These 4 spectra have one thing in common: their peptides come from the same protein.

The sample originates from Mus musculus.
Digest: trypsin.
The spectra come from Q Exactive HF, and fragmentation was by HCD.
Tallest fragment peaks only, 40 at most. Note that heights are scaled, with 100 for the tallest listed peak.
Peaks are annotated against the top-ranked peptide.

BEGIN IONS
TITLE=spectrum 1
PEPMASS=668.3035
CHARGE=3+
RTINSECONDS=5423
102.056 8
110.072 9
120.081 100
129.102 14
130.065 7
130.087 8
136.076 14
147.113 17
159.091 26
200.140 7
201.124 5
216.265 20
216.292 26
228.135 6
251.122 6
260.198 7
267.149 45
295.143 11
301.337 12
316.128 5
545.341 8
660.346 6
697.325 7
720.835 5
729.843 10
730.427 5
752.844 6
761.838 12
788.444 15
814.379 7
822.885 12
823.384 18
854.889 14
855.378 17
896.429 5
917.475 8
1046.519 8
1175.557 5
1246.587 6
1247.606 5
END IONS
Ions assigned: 102.056: immonium E | 120.081: immonium F | 129.102: y1-H2O | 130.065: y2-NH3 2+ | 130.087: y1-NH3 | 147.113: y1 | 159.091: immonium W | 267.149: a2 | 295.143: b2 | 316.128: internal WE | 545.341: y4 | 697.325: y11 2+ | 729.843: y12-CH4SO 2+ | 752.844: y12-H2O 2+ | 761.838: y12 2+ | 788.444: y6 | 822.885: y13-CH4SO 2+ | 823.384: y13-CH4SO 2+ isotope | 854.889: y13 2+ | 855.378: b13-H2O 2+ | 917.475: y7 | 1046.519: y8 | 1175.557: y9 | 1246.587: y10
Likeliest peptide: FFWEM[Oxidation]AEEEGWIREK [99%]

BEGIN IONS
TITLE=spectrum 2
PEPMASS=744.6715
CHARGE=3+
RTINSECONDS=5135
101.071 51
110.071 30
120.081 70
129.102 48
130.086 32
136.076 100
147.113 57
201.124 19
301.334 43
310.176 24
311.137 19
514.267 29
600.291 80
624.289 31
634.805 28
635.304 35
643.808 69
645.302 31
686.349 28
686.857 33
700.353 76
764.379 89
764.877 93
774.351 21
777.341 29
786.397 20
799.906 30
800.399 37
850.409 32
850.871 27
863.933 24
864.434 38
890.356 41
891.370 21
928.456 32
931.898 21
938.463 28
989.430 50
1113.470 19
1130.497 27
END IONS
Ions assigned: 101.071: immonium Q | 110.071: immonium H | 120.081: immonium F | 129.102: y1-H2O | 130.086: y1-NH3 | 136.076: immonium Y | 147.113: y1 | 310.176: y2 | 514.267: y4 | 624.289: b5 | 645.302: y5 | 774.351: y6 | 850.871: b14-H2O 2+ | 890.356: b7 | 989.430: b8 | 1113.470: y9-NH3 | 1130.497: y9
Likeliest peptide: SWHNVYCVINNQEMGFYK [99%]

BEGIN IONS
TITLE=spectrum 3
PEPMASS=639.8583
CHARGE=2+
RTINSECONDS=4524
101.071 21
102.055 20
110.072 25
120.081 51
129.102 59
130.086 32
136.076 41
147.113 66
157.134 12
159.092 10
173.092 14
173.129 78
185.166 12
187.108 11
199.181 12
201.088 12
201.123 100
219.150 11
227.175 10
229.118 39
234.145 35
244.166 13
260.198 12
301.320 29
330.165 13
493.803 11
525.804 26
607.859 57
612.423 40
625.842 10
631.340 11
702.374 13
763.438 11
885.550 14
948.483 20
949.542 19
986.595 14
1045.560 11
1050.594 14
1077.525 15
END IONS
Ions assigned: 129.102: y1-H2O | 130.086: y1-NH3 | 147.113: y1 | 201.123: a2 | 229.118: b2 | 234.145: y2 | 330.165: b3 | 493.803: y9-CH4SO 2+ | 525.804: y9 2+ | 607.859: prec-CH4SO 2+ | 631.340: prec-NH3 2+ | 763.438: y6 | 885.550: y8-CH4SO | 949.542: y8 | 986.595: y9-CH4SO | 1045.560: b9 | 1050.594: y9
Likeliest peptide: DLTSVM[Oxidation]RLLSK [99%]

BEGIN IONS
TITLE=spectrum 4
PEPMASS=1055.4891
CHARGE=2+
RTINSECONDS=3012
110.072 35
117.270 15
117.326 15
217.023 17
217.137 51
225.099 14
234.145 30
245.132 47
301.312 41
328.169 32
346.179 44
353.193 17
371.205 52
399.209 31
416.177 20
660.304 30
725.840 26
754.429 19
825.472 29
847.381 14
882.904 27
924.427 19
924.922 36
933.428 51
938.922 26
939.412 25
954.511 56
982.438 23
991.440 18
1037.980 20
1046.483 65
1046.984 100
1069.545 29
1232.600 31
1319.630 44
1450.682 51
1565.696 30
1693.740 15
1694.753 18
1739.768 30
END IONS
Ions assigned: 110.072: immonium H | 217.137: a2 | 225.099: internal HS | 234.145: y2 | 245.132: b2 | 328.169: b3-H2O | 346.179: b3 | 353.193: y3-H2O | 371.205: y3 | 399.209: b4-H2O | 416.177: internal TAQD | 660.304: b6 | 725.840: y12 2+ | 754.429: y6 | 825.472: y7 | 847.381: y14 2+ | 882.904: y15 2+ | 924.427: y16-H2O 2+ | 924.922: y16-NH3 2+ | 933.428: y16 2+ | 938.922: b16 2+ | 954.511: y8 | 982.438: b17 2+ | 1046.483: prec-H2O 2+ | 1046.984: prec-NH3 2+ | 1069.545: y9 | 1232.600: y10 | 1319.630: y11 | 1450.682: y12 | 1565.696: y13 | 1693.740: y14 | 1694.753: y14 isotope | 1739.768: b15
Likeliest peptide: MLTAQDMSYDEARNLHSK [99%]

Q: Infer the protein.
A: Spectrin beta chain, non-erythrocytic 1 (Sptbn1, Q62261).